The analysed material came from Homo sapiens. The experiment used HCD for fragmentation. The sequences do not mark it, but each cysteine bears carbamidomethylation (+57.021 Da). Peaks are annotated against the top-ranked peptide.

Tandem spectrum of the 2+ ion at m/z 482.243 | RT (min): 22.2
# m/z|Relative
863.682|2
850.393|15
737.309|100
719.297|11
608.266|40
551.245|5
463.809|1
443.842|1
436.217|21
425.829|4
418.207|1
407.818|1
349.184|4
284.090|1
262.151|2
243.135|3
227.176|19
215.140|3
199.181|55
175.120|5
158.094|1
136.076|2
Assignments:
175.120 y1 +R
262.151 y2 +S
349.184 y3 +S
436.217 y4 +S
551.245 y5 +D
608.266 y6 +G
737.309 y7 +E
850.393 y8 +L
227.176 b2 +LL
158.094 y1-NH3
418.207 y4-H2O
719.297 y7-H2O
199.181 a2
215.140 internal LE-CO
243.135 internal LE
Candidate sequences:
#1 LLEGDSSSR (prob. 0.99)
Modified residues: none
Elemental formula: C38H66N12O17
Theoretical neutral mass: 962.4669 Da
Bonds covered: 8 of 8
From protein: von Willebrand factor A domain-containing protein 5A (VWA5A, O00534)
Location: 99-107
Species: Homo sapiens
Observed mass: 962.471 Da
Order not shown by the fragments: none